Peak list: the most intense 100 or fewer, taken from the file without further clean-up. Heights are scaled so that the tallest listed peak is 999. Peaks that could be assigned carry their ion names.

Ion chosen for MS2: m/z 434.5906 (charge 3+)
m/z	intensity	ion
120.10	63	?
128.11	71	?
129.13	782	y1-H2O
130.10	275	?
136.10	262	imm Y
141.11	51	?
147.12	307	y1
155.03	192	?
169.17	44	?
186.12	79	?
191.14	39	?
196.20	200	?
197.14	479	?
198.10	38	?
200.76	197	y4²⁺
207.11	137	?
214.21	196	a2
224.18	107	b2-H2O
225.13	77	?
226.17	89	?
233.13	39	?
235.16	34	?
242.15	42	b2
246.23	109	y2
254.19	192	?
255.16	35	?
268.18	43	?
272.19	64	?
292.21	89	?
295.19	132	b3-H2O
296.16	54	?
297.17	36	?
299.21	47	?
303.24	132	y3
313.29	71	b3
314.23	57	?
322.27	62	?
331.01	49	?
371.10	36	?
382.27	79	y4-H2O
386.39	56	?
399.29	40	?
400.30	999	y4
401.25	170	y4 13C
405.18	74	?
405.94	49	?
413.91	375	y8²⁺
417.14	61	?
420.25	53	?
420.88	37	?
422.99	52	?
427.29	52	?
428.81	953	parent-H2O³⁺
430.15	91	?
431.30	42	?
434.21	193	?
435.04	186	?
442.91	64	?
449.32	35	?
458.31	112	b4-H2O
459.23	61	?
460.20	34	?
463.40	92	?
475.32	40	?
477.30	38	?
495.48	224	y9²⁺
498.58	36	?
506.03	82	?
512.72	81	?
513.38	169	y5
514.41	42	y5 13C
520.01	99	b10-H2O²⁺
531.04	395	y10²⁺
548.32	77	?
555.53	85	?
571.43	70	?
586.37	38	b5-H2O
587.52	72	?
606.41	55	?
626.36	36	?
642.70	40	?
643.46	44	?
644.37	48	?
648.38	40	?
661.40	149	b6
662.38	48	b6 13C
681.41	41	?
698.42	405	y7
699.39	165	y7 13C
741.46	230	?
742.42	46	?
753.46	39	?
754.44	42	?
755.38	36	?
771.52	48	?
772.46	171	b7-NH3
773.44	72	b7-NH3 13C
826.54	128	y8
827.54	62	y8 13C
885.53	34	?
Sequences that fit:
1. QLAYKGQIPGVK, probability 99%
Formula: C60H100N16O16
Precursor mass error: -0.3 ppm
Bonds covered: 10 of 11
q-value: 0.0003
Order not fixed by the main ion series: Q1-L2

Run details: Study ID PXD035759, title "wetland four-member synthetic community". Sample conditions: organism: Ruminiclostridium cellulolyticum + Desulfovibrio vulgaris + Methanospirillum hungatei + Methanosaeta concilii; strain: H10 + Hildenborough + JF-1 + GP6; material: cells (quad-culture cell pellet); medium: modified VM medium with 10 g/L cellulose. Protein cleavage by trypsin. Measured on LTQ Orbitrap Elite (HCD). Expect fragment mass errors of up to 0.5 m/z.